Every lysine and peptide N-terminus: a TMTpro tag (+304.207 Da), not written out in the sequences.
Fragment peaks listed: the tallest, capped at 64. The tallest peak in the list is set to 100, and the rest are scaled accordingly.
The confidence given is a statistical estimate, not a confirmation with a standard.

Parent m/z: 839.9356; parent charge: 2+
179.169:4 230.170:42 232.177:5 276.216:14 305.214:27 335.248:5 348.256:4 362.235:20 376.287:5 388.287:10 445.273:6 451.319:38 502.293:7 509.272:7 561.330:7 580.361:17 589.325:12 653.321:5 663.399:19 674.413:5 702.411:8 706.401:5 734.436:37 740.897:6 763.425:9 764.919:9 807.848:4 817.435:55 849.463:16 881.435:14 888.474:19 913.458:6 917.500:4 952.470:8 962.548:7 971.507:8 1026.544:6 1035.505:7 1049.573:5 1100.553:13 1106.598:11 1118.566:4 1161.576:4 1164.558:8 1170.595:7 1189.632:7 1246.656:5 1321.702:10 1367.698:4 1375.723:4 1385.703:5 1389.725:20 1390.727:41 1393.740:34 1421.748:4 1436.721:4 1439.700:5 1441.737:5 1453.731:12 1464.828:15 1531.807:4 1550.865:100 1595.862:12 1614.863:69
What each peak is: {"y1 +K": 451.32, "y2 +E": 580.36, "y5 +DAM[Oxidation]": 913.46, "y6 +L": 1026.54, "y8 +GS": 1170.60, "b1 +G": 362.24, "b2 +M[Oxidation]": 509.27, "b4 +GS": 653.32, "b6 +LD": 881.44, "b7 +A": 952.47, "y3-CH4SO": 663.40, "y4-CH4SO": 734.44, "y5-CH4SO": 849.46, "y6-CH4SO": 962.55, "y7-CH4SO": 1049.57, "y8-CH4SO": 1106.60, "b2-CH4SO": 445.27, "b3-CH4SO": 502.29, "b4-CH4SO": 589.33, "b5-CH4SO": 702.41, "b6-CH4SO": 817.44, "b7-CH4SO": 888.47, "b8-CH4SO": 1035.51, "tag ion": 305.21}
Interpretation: GM[Oxidation]GSLDAM[Oxidation]EK, probability 90%
Modified residues: oxidation on M2 and oxidation on M8
Formula: C57[13C]14H121N13[15N]4O24S2
Theoretical neutral mass: 1677.8563 Da
Precursor mass error: +0.2 ppm
Matched intensity: 41%
Backbone bonds with an ion: 8 of 9
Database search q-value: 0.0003
Species: Mus musculus

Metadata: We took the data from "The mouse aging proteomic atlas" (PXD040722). The origin of the sample is Mus musculus. Sample details: strain: C57BL/6J; genotype: wild type; mixed in run: ages 6, 15, 24 and 30 months. The digestion used trypsin. Measured on Orbitrap Fusion Lumos.